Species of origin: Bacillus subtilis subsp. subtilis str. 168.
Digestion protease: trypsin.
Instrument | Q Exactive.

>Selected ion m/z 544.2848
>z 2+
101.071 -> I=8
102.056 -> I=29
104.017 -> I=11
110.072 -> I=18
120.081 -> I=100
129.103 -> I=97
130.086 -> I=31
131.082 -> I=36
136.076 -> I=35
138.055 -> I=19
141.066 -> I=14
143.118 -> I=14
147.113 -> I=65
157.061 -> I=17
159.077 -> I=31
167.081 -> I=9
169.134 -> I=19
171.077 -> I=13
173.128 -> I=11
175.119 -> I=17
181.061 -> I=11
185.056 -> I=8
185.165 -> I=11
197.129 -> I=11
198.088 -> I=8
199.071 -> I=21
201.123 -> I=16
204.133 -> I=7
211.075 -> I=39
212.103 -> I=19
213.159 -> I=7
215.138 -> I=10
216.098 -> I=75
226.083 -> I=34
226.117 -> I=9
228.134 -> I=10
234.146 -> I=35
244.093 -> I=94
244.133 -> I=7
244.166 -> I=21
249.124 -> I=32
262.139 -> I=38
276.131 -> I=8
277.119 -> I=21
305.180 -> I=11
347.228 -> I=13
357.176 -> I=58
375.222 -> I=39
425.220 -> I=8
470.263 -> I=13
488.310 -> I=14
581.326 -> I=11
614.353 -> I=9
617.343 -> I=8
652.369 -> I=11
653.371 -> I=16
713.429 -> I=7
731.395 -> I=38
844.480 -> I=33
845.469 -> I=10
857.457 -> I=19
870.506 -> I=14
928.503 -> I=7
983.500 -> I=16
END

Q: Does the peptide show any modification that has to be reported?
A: No, none to report.

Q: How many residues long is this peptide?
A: Number of residues: 9.

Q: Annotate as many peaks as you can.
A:
m/z 102.056: immonium E
m/z 129.103: y1-H2O
m/z 130.086: y1-NH3
m/z 147.113: y1
m/z 216.098: a2
m/z 226.083: b2-H2O
m/z 244.093: b2
m/z 244.133: y2-H2O
m/z 262.139: y2
m/z 357.176: b3
m/z 375.222: y3
m/z 470.263: internal-INEI
m/z 488.310: y4
m/z 617.343: y5
m/z 731.395: y6
m/z 844.480: y7

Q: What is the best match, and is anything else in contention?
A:
1. NEINEILDK | 99%

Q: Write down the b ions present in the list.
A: b2 and b3.

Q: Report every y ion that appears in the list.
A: y1, y2, y3, y4, y5, y6 and y7.

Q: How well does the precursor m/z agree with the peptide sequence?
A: The theoretical m/z is 544.2851, which gives an error of -0.6 ppm.